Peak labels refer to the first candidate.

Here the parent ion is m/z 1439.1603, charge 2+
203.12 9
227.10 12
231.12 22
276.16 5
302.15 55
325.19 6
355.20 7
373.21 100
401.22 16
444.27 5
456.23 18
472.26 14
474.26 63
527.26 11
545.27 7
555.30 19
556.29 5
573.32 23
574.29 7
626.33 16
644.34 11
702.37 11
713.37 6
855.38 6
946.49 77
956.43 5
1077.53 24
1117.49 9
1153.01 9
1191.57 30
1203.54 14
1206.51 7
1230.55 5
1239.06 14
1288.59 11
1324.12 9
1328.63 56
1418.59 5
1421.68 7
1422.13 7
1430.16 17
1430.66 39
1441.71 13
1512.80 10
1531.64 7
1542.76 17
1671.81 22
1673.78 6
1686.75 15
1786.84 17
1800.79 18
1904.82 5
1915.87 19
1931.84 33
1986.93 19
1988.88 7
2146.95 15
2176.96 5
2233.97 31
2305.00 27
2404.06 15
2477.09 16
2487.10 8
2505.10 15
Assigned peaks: y(2) at 276.16, y(3) at 373.21, y(4) at 474.26, y(6) at 702.37, y(8) at 946.49, y(9) at 1077.53, y(10) at 1191.57, y(11) at 1328.63, y(12) at 1441.71, y(13) at 1542.76, y(14) at 1671.81, y(15) at 1786.84, y(16) at 1915.87, y(17) at 1986.93, y(18) at 2146.95, y(19) at 2233.97, y(19) 2+ at 1117.49, y(21) 2+ at 1203.54, y(22) at 2477.09, y(22) 2+ at 1239.06, y(23) 2+ at 1288.59, y(24) 2+ at 1324.12, b(2) at 231.12, b(3) at 302.15, b(4) at 401.22, b(5) at 472.26, b(7) at 644.34, b(12) at 1206.51, b(16) at 1686.75, b(17) at 1800.79, b(18) at 1931.84, b(21) at 2305.00, b(21) 2+ at 1153.01, b(22) at 2404.06, b(23) at 2505.10, y(3)-H2O at 355.20, y(22)-NH3 2+ at 1230.55, b(6)-H2O at 555.30, b(7)-H2O at 626.33, b(8)-H2O at 713.37, b(14)-H2O at 1418.59, b(23)-H2O at 2487.10, a(2) at 203.12, a(5) at 444.27, parent-H2O 2+ at 1430.16, parent-NH3 2+ at 1430.66, internal PE at 227.10, internal PFEVT at 574.29, b(6)-H2O iso1 at 556.29
Peptide matches:
1. VMAVATASC(cam)AEDETIHNMPFEVTPEK [99%]
Theoretical neutral mass: 2876.3031 Da
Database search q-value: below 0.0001
Protein match: Glycerol dehydrogenase (GPY51_23010, A0A6L9JRX2)
Residues: 324-349
Residues whose order the peaks leave open: V1-M2, T6-A7, P19-F20, E25-K26

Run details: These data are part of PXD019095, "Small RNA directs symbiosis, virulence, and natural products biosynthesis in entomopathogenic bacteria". The biological material was derived from Photorhabdus laumondii. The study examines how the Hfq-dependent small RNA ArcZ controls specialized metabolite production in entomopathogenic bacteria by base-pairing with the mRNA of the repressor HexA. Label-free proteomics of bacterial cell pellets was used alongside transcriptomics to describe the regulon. Protease for the digest: trypsin. Which instrument? Q Exactive.